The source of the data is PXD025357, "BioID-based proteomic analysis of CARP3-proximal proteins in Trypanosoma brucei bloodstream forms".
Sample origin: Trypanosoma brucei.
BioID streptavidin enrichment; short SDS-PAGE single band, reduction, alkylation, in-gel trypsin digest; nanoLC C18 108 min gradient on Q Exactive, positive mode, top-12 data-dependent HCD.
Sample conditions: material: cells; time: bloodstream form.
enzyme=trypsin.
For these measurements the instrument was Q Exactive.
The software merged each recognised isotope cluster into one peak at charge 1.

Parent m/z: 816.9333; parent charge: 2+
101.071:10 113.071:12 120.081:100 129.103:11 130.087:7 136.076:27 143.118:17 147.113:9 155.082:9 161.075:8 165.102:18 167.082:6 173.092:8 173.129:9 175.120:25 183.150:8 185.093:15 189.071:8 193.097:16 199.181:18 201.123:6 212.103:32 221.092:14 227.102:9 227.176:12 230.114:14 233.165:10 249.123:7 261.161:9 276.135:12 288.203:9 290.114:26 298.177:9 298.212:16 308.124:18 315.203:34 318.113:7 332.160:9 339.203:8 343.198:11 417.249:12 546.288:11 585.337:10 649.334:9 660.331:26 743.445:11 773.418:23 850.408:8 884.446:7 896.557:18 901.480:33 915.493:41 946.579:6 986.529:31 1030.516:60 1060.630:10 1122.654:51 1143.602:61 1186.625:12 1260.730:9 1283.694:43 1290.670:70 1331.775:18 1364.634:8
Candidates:
1. ATGIFLEQLNEELR (confidence 99%)
Molecular formula: C72H117N19O24; Mass error: +0.1 ppm; Explained intensity: 49%; Cleavages seen: 12 of 13; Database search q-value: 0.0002; Protein match: Glycerol-3-phosphate acyltransferase, putative (Tb10.70.4400, Q38BT6); Observed mass: 1631.852 Da
Assignments:
101.071	imm(Q)
120.081	imm(F)
155.082	b2-H2O
173.092	b2
175.120	y1
212.103	b3-H2O
230.114	b3
233.165	int(IF-CO)
261.161	int(IF)
288.203	y2
315.203	a4
343.198	b4
417.249	y3
546.288	y4
585.337	b6-H2O
660.331	y5
773.418	y6
884.446	y7-NH3
901.480	y7
1030.516	y8
1143.602	y9
1290.670	y10